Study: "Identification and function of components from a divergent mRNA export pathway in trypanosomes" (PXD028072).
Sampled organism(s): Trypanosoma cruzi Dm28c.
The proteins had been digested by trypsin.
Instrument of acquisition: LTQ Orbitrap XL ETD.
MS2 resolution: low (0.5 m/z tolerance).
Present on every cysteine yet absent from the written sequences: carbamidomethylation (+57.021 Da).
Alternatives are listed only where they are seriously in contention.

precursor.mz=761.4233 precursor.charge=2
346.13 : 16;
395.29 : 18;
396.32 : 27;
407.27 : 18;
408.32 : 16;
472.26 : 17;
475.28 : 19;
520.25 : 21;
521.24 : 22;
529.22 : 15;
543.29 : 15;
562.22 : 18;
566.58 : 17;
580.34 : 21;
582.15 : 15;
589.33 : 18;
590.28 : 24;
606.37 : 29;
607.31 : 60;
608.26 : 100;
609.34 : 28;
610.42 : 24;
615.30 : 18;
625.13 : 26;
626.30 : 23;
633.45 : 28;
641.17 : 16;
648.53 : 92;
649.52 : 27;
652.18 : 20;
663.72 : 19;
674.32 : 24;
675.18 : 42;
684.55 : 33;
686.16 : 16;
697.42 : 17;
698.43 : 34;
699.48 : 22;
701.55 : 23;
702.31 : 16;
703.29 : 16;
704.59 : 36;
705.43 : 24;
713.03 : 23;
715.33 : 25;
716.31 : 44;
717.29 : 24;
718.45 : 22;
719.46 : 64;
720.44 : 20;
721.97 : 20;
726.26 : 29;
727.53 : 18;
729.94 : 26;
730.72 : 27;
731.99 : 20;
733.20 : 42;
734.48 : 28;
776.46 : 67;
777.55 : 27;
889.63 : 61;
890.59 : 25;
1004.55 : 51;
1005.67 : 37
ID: IIYKDLGPQVGYR
Chance of being right: 99%
Molecular formula: C71H112N18O19
Monoisotopic mass: 1520.8351 Da
Precursor mass error: -2.0 ppm
Share of listed intensity explained: 27%
Bonds covered: 6 of 12
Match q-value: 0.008
Observed mass: 1520.832 Da
Ion assignments: 648.53 [y11^2]; 776.46 [y7]; 719.46 [y6]; 889.63 [y8]; 1004.55 [y9]; 1005.67 [y9 iso1]; 633.45 [b5]; 777.55 [y7 iso1]; 890.59 [y8 iso1]; 720.44 [y6 iso1]; 395.29 [y3]